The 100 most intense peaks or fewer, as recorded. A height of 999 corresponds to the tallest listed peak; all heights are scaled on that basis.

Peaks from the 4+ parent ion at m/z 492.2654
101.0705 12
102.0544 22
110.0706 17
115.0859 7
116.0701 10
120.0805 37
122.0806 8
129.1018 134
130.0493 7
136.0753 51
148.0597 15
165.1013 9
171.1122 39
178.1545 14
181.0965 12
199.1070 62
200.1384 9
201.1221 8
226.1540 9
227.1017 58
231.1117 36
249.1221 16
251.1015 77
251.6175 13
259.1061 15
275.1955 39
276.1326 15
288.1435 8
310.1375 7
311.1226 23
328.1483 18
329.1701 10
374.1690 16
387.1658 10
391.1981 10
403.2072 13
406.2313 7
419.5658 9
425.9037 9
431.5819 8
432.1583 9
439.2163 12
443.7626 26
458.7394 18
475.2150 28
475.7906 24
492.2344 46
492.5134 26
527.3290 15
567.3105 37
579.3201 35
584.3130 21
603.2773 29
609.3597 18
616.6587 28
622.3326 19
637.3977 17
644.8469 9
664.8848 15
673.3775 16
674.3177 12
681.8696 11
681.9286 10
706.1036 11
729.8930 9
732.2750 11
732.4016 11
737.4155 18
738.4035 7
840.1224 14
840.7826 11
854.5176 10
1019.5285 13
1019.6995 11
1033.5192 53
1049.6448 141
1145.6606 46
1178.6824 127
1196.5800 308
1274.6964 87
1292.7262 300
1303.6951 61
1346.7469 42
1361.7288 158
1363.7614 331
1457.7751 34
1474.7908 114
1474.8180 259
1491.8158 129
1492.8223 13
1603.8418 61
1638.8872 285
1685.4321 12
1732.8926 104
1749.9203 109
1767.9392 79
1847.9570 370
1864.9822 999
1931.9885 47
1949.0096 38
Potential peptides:
- TPEFQANEVRKVKKYE | firm
Modified residues: none; Monoisotopic mass: 1965.0320 Da; Mass error: +0.3 ppm; Bond coverage: 13 of 15; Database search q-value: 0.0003; Source protein: Inosine-5'-monophosphate dehydrogenase 2 (IMPDH2, Q3SWY3); Observed mass: 1965.032 Da; Residues the ladder does not order: R10-V12
Assigned peaks:
101.0705 immonium Q
102.0544 immonium E
120.0805 immonium F
130.0493 y1-H2O
136.0753 immonium Y
148.0597 y1
171.1122 a2
181.0965 b2-H2O
199.1070 b2
227.1017 internal-PE
276.1326 internal-FQ
310.1375 b3-H2O
311.1226 y2
328.1483 b3
374.1690 internal-PEF
431.5819 y10+++
439.2163 y3
475.2150 b4
475.7906 y7++
567.3105 y4
603.2773 b5
622.3326 y15+++
673.3775 y11-H2O++
674.3177 b6
737.4155 y12-H2O++
1049.6448 y8
1178.6824 y9
1292.7262 y10
1346.7469 y11-NH3
1363.7614 y11
1474.7908 y12-NH3
1491.8158 y12
1492.8223 y12 13C
1638.8872 y13
1749.9203 y14-H2O
1767.9392 y14
1847.9570 y15-NH3
1864.9822 y15

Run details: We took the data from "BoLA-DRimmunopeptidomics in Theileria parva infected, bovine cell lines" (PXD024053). The sample was taken from Bos taurus. Protease treatment was omitted before the peptides were measured.